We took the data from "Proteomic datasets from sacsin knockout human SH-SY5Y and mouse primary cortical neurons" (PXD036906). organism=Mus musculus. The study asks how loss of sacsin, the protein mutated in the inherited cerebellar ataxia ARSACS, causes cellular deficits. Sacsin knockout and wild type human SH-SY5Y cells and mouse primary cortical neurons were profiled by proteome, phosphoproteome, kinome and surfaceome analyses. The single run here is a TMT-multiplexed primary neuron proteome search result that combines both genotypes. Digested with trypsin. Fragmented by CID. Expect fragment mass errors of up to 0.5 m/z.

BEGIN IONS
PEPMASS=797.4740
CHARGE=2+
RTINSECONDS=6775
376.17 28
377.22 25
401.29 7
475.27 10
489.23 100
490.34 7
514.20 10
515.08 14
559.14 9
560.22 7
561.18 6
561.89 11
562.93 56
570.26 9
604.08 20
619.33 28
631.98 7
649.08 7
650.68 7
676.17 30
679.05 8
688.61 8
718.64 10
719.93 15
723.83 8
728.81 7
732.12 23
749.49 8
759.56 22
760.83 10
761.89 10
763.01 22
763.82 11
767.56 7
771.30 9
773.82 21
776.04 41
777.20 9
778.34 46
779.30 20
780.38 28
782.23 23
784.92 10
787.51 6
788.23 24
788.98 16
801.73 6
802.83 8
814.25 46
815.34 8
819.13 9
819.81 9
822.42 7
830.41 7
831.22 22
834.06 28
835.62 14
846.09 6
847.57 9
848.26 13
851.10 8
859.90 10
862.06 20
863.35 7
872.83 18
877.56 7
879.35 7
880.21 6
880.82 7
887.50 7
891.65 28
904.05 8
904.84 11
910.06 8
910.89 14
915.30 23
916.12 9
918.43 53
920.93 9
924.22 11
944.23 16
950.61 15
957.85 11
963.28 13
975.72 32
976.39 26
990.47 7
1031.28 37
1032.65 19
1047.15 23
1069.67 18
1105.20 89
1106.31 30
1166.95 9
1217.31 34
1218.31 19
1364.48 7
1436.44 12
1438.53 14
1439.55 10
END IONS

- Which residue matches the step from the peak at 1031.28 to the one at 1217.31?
  Gap 186.03: tryptophan (W), residue mass 186.08.

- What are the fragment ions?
  376.17 → y(1) +K[TMT6plex]
489.23 → y(2) +L
604.08 → y(3) +D
732.12 → y(4) +Q
831.22 → y(5) +V
918.43 → y(6) +S
1031.28 → y(7) +L
1217.31 → y(8) +W
562.93 → b(2) +[TMT6plex]-FW
676.17 → b(3) +L
763.01 → b(4) +S
862.06 → b(5) +V
990.47 → b(6) +Q
1105.20 → b(7) +D
814.25 → y(5)-NH3
788.23 → p-H2O++
490.34 → y(2) isotope
763.82 → b(4) isotope
815.34 → y(5)-NH3 isotope
1106.31 → b(7) isotope

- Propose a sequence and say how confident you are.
  1. [TMT6plex]-FWLSVQDLK[TMT6plex], confident

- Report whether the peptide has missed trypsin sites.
  None.

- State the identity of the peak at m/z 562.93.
  m/z 562.93 is b(2): the first 2 residues (FW), charge 1+.

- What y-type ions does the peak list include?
  y1, y2, y3, y4, y5, y6, y7 and y8.

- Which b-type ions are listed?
  b2, b3, b4, b5, b6 and b7.